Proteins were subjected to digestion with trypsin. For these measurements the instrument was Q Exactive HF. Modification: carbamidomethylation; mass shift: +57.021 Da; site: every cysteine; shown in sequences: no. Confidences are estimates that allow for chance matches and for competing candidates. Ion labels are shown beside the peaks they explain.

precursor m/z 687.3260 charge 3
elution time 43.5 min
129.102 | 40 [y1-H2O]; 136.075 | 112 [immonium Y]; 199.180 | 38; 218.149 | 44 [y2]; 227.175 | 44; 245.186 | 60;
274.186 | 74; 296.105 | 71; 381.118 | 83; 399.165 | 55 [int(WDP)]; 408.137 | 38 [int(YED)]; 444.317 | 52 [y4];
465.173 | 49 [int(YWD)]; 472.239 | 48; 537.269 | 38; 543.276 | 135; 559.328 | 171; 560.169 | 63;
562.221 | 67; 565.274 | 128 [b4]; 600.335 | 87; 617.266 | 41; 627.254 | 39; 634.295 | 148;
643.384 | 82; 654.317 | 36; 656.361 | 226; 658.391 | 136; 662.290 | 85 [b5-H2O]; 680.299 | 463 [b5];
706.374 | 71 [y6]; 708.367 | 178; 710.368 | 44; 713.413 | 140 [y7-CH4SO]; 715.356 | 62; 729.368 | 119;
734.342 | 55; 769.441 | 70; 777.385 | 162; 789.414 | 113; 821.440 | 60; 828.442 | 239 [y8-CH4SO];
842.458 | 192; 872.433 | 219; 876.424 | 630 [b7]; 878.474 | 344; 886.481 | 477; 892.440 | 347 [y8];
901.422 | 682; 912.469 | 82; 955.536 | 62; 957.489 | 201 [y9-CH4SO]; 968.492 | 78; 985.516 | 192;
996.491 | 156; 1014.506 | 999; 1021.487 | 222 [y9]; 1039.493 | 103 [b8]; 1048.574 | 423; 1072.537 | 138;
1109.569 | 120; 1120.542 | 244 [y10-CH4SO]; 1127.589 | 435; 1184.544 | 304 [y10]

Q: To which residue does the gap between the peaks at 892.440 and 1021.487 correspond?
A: Observed 129.047, residue mass 129.043, matched to glutamate (E).

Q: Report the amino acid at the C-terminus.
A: K, lysine.

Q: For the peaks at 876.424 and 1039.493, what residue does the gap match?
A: The distance between the peaks is 163.069, which fits the residue mass of tyrosine (Y), 163.063.

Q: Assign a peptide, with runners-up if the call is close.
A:
1) SKYWDPVYEDAM(+15.99)DLIAK (prob. 0.99)

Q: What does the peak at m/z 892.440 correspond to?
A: Assignment for m/z 892.440: y8, i.e. the last 8 residues (DAMDLIAK), charge 1+.

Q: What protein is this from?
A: Citrate synthase (PPAR00522_LOCUS15355, A0A6U0X887, Polytomella parva), residues 194 to 210.

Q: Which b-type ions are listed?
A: b4, b5, b7 and b8.